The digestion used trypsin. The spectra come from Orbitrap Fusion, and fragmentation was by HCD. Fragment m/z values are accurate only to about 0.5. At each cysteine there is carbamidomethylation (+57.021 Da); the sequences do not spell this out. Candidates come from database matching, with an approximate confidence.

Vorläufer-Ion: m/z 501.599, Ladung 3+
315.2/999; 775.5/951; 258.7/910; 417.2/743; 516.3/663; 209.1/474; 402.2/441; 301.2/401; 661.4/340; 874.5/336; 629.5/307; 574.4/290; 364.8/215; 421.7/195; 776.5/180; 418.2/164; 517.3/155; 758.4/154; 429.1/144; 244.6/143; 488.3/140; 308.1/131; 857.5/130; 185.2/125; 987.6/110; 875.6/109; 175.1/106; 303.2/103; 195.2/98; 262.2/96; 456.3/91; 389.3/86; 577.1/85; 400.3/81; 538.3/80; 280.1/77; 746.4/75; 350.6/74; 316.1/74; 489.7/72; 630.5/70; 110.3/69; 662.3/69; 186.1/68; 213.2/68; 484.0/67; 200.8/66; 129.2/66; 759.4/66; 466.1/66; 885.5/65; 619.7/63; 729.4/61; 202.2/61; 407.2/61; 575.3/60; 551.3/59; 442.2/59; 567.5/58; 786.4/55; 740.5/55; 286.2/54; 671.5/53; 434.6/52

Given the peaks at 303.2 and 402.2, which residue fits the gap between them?
The gap comes to 99.0. The residue that fits is valine (V), residue mass 99.1.

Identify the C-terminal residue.
Arginine (R)

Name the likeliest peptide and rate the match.
HAAHVLVNSGDVGAR
ID confidence: confident, 99%

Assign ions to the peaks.
175.1 y1 | 209.1 b2 | 258.7 b5^2 | 262.2 b3-18 | 280.1 b3 | 286.2 y3-17 | 303.2 y3 | 315.2 b6^2 | 364.8 b7^2 | 389.3 a4 | 402.2 y4 | 417.2 b4 | 418.2 b4+i | 421.7 b8^2 | 456.3 b9-18^2 or y14^3 | 488.3 a5 | 516.3 b5 | 517.3 y5 | 551.3 b11^2 | 574.4 y6 | 575.3 y6+i | 629.5 b13^2 or b6 | 661.4 y7 | 662.3 y7+i | 758.4 y8-17 | 759.4 y8-17+i | 775.5 y8 | 776.5 y8+i | 874.5 y9 | 875.6 y9+i | 987.6 y10

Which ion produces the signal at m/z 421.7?
The signal at m/z 421.7 is annotated b8^2: the first 8 residues (HAAHVLVN), charge 2+.

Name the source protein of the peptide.
Glycosyltransferase family 4 protein (KEC54_25900, A0AAX3WGJ3), residues 202 to 216 (not unique: other genes encoding it, 2).

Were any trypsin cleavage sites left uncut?
No, none.

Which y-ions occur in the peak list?
y1, y3, y4, y5, y6, y7, y8, y9 and y10.